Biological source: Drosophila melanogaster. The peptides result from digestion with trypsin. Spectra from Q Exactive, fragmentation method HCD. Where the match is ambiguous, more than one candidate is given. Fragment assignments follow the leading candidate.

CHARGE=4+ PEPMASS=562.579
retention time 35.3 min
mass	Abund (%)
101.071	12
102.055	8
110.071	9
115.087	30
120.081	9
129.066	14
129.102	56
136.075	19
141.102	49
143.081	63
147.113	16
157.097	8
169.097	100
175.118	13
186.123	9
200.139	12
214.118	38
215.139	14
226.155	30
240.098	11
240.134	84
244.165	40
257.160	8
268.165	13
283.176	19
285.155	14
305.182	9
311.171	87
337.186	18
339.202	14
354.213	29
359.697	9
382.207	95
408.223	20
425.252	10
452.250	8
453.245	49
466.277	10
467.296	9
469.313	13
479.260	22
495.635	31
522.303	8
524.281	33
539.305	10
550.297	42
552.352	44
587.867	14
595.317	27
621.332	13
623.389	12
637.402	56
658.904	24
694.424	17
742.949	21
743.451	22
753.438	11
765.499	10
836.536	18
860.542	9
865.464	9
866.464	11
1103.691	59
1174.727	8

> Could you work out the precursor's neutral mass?
It comes to 2246.287 Da, via (m/z − 1.00728) × 4.

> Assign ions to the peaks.
147.113: y1 | 244.165: y2 | 469.313: y4 | 637.402: y6 | 765.499: y7 | 836.536: y8 | 1103.691: y11 | 552.352: y11^2 | 1174.727: y12 | 587.867: y12^2 | 623.389: y13^2 | 658.904: y14^2 | 694.424: y15^2 | 742.949: y16^2 | 495.635: y16^3 | 143.081: b2 | 214.118: b3 | 311.171: b4 | 382.207: b5 | 453.245: b6 | 524.281: b7 | 595.317: b8 | 129.102: y1-H2O | 226.155: y2-H2O | 115.087: a2 | 186.123: a3 | 283.176: a4 | 354.213: a5 | 425.252: a6 | 141.102: int(AP-CO) | 169.097: int(AP) | 200.139: int(AK) | 240.134: int(AAP) | 268.165: int(PAV) | 285.155: int(AAAA) | 337.186: int(APAP) | 339.202: int(APAV) | 408.223: int(PAPAA) | 467.296: int(PAVAK) | 479.260: int(PAAAAP) | 743.451: y16^2 isotope

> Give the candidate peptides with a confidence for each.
{"AAAPAAAAPAPAAAAPAVAKPAPKPK": "high, 99%"}

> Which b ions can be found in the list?
b2, b3, b4, b5, b6, b7 and b8.

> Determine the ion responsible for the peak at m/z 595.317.
The m/z 595.317 peak is b8, meaning the first 8 residues (AAAPAAAA), charge 1+.

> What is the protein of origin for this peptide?
Large ribosomal subunit protein eL22 (RpL22, P50887), residues 138 to 163.